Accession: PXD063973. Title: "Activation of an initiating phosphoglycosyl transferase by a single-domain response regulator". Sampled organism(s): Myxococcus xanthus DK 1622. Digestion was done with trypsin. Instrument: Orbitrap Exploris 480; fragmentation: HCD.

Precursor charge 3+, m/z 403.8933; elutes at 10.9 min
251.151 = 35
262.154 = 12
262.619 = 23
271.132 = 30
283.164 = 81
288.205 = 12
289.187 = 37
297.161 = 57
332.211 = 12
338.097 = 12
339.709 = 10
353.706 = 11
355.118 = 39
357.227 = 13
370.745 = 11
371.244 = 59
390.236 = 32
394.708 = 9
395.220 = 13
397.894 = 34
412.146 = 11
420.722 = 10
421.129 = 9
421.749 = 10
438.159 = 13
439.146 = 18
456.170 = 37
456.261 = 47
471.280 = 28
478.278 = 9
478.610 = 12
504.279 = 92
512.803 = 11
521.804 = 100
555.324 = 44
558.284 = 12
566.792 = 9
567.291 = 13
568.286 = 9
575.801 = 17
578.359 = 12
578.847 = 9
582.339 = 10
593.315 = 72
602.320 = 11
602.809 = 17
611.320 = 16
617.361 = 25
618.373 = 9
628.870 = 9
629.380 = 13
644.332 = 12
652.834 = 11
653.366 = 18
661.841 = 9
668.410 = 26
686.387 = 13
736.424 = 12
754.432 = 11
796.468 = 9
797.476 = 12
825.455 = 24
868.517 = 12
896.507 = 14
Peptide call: LRGEHLTVER [0.80]
Observed mass: 1208.658 Da
Annotated peaks:
504.279,y4
593.315,b5
297.161,b5(2+)
456.261,b4
397.894,parent-H2O(3+)
617.361,y5
395.220,b7-H2O(2+)
736.424,y6-H2O
353.706,b6(2+)
754.432,y6
Likely also present: C[Carbamidomethyl]GHTITVRPAGATAAK/4 at m/z 403.47, with y3 289.187, b3 355.118, y4 390.236, b4 456.170, y8 686.387